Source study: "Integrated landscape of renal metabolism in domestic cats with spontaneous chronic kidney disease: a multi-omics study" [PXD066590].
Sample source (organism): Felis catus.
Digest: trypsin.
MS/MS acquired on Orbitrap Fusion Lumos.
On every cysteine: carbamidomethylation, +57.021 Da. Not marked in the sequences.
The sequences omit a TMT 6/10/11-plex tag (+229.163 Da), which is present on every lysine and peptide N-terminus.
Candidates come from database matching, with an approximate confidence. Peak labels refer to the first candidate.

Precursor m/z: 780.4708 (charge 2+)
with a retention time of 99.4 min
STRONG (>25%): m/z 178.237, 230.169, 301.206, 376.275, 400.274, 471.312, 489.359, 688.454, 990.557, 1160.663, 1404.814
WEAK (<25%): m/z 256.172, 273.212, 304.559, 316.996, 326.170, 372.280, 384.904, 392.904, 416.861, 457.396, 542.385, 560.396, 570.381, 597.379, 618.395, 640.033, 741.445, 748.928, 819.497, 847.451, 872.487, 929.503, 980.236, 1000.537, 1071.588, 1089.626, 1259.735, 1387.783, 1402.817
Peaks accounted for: 376.275 [y1 +K] | 489.359 [y2 +L] | 560.396 [y3 +A] | 819.497 [y5 +CV] | 1089.626 [y8 +QAA] | 471.312 [b2 +LQ] | 741.445 [b5 +QAA] | 1000.537 [b7 +CV] | 1071.588 [b8 +A] | 542.385 [y3-18] | 230.169 [tag ion]
Peptide candidates:
#1 LQQAACVALK 99%
Modifications: only the fixed ones
Calculated mass: 1558.9271 Da
Mass error: -0.0 ppm
Bonds covered: 5 of 9
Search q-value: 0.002
Neutral mass: 1558.927 Da
Order not fixed by the main ion series: L1-Q2, Q3-A5, C6-V7